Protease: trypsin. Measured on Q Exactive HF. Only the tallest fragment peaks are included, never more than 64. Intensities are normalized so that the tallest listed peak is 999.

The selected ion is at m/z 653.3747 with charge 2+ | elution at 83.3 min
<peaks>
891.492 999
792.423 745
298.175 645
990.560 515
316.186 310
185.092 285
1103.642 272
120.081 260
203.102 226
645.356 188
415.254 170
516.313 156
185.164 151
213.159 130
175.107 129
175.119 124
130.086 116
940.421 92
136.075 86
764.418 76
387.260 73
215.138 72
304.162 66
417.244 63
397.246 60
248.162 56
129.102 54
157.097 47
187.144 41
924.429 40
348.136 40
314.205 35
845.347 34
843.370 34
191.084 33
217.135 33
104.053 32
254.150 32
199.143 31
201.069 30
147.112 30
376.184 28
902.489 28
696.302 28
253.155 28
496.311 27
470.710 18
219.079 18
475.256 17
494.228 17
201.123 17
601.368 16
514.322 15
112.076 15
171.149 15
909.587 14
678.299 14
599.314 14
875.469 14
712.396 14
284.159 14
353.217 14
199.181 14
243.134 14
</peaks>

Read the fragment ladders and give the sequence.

A neutral mass of 1304.735 Da follows from the precursor at m/z 653.3747 with charge 2+.

We read the y series from the C-terminus, starting from water plus a proton (19.018):
y1 175.119: +156.101 = R
y2 304.162: +129.043 = E
y3 417.244: +113.082 = L/I
y4 516.313: +99.069 = V
y5 645.356: +129.043 = E
y6 792.423: +147.067 = F
y7 891.492: +99.069 = V
y8 990.560: +99.068 = V
y9 1103.642: +113.082 = L/I
Delta mass, final y ion to intact peptide (MH+): 202.10 = perhaps T + T

b ladder as read from the N-terminus, with a proton (1.007) as the base:
b2 203.102: +202.095 = a gap that fits A + M, or T + T (order open)
b3 316.186: +113.084 = L/I
b4 415.254: +99.068 = V
b5 514.322: +99.068 = V

From these steps alone: [gap 202.095]LVVFEVLER. Read L as L or I.

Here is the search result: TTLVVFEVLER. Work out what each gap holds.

202.095 Da is TT, whose residues add up to 202.095.
The peptide's calculated mass is 1304.734 Da.

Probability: 99%
Assignments: 120.081 imm(F) | 171.149 internal VV-CO | 175.107 a2 | 175.119 y1 | 185.092 b2-H2O | 185.164 internal LV-CO | 187.144 internal TL-CO | 199.143 internal VV | 203.102 b2 | 213.159 internal LV | 215.138 internal TL | 243.134 internal LE | 298.175 b3-H2O | 304.162 y2 | 314.205 internal TLV | 316.186 b3 | 376.184 internal VFE | 387.260 a4 | 397.246 b4-H2O | 415.254 b4 | 417.244 y3 | 475.256 internal VVFE | 496.311 b5-H2O | 514.322 b5 | 516.313 y4 | 645.356 y5 | 792.423 y6 | 891.492 y7 | 990.560 y8 | 1103.642 y9